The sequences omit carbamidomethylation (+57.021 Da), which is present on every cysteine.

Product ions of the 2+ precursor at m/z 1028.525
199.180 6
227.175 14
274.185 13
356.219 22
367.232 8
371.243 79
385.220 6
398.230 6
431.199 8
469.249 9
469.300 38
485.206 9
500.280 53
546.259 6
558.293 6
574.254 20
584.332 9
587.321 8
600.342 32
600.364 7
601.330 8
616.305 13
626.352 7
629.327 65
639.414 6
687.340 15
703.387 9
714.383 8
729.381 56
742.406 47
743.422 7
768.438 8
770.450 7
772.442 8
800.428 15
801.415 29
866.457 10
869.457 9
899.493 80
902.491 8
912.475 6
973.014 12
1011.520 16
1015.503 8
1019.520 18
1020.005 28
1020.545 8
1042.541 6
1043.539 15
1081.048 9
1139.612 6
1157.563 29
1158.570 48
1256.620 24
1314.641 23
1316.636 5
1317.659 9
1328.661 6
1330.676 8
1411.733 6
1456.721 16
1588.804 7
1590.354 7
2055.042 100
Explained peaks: y2 +VR (274.185); y3 +P (371.243); y4 +E (500.280); y5 +E (629.327); y6 +I (742.406); y8 +NW (1042.541); y9 +D (1157.563); y10 +V (1256.620); y12 +EA (1456.721); b2 +II (227.175); b3 +E (356.219); b4 +L (469.300); b5 +M (600.342); b6 +E (729.381); b7 +A (800.428); b8 +V (899.493); b11 +DNW (1314.641); a2 (199.180); precursor-H2O++ (1019.520); precursor-NH3++ (1020.005); int. MEAV (431.199)
Proposed peptide: IIELMEAVDNWIEEPVR
Assignment confidence: almost certain
Theoretical neutral mass: 2055.0347 Da
Intensity explained: 56%
Bond coverage: 13 of 16
Source protein: Elongation factor Tu (tuf, A5FIJ9)
Precursor neutral mass: 2055.035 Da
Residues whose order the peaks leave open: N10-W11, V16-R17

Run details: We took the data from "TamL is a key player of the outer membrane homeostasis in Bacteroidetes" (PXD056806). organism=Flavobacterium johnsoniae. Recorded for this sample: medium: CYE medium. The protease used was trypsin. Data were collected on timsTOF Pro.